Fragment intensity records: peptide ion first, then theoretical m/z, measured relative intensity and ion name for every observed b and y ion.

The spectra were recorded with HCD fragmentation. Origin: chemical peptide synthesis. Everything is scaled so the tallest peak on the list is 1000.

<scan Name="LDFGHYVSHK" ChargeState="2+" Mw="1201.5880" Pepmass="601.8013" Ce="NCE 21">
<peak_mz>147.113 229.118 284.172 371.204 376.187 385.701 414.212 433.208 470.272 487.746 528.749 545.259 570.267 633.336 733.330 770.394 827.416 832.399 919.431 974.484 1056.490</peak_mz>
<y>81 43 31 80 14 17 32 19 33 1000 71 145 72 72 47 38 71 69 38 53 83</y>
<ion>"y1" "b2" "y2" "y3" "b3" "y6(2+)" "y7(2+)" "b4" "y4" "y8(2+)" "b9(2+)" "y9(2+)" "b5" "y5" "b6" "y6" "y7" "b7" "b8" "y8" "b9"</ion>
</scan>

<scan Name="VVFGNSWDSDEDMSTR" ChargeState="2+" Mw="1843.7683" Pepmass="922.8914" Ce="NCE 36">
<peak_mz>175.119 199.144 363.199 494.239 609.266 738.309 853.336 940.368 1055.395 1241.474 1328.506 1499.570</peak_mz>
<y>322 545 125 643 117 493 96 948 1000 448 348 114</y>
<ion>"y1" "b2" "y3" "y4" "y5" "y6" "y7" "y8" "y9" "y10" "y11" "y13"</ion>
</scan>

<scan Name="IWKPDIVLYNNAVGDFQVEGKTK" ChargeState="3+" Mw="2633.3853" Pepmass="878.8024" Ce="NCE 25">
<peak_mz>300.171 428.266 433.277 468.761 554.785 604.320 661.388 678.869 714.388 852.498 891.955 941.489 965.582 1104.071 1108.563 1168.118 1207.632 1278.669 1427.768</peak_mz>
<y>312 101 30 27 47 26 38 50 57 38 33 31 25 1000 226 213 117 30 24</y>
<ion>"b2" "b3" "y4" "y8(2+)" "y10(2+)" "y11(2+)" "y6" "b11(2+)" "b12(2+)" "b7" "y16(2+)" "y17(2+)" "b8" "y20(2+)" "y10" "y21(2+)" "y11" "y12" "b12"</ion>
</scan>

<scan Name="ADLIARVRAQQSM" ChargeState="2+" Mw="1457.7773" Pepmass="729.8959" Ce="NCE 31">
<peak_mz>150.058 187.071 237.090 300.155 365.149 413.239 448.277 488.261 523.780 547.825 564.245 580.322 611.854 636.864 640.378 655.370 694.377 720.346 819.414</peak_mz>
<y>15 15 48 91 16 21 20 6 6 25 14 8 23 1000 21 49 9 31 35</y>
<ion>"y1" "b2" "y2" "b3" "y3" "b4" "b8(2+)" "y8(2+)" "y9(2+)" "b10(2+)" "y5" "y10(2+)" "b11(2+)" "y11(2+)" "b6" "b12(2+)" "y12(2+)" "y6" "y7"</ion>
</scan>

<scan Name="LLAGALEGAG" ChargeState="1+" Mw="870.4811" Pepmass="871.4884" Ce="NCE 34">
<peak_mz>147.076 204.098 227.175 298.213 333.140 355.234 426.271 446.225 517.262 539.355 574.283 645.320 668.398 725.419 796.456</peak_mz>
<y>107 107 434 155 132 483 1000 90 11 107 9 21 28 32 6</y>
<ion>"y2" "y3" "b2" "b3" "y4" "b4" "b5" "y5" "y6" "b6" "y7" "y8" "b7" "b8" "b9"</ion>
</scan>